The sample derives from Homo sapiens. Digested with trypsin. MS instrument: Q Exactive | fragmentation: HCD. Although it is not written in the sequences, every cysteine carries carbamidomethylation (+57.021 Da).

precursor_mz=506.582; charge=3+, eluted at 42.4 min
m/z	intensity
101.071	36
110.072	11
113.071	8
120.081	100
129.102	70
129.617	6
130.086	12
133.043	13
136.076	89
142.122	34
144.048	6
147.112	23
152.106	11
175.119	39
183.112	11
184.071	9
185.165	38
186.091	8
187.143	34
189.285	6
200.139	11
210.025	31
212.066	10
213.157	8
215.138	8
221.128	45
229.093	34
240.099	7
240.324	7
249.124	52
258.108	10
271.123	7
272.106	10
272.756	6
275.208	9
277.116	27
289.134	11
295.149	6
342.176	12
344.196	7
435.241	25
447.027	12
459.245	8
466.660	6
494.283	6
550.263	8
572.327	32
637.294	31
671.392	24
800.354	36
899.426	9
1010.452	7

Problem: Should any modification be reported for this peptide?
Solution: Negative.

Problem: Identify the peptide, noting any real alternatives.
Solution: LTFEQVYSDCKK
Reliability: almost certain, 99%
Competing matches: none close

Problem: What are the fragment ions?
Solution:
  120.081 imm F
  136.076 imm Y
  129.102 y1-H2O+
  101.071 imm Q
  800.354 y6+
  187.143 a2+
  637.294 y5+
  435.241 y3+
  147.112 y1+
  133.043 imm C(cam)
  130.086 y1-NH3+
  899.426 y7+
  275.208 y2+
  550.263 y4+
  215.138 b2+
  1010.452 y8-NH3+
  344.196 b3-H2O+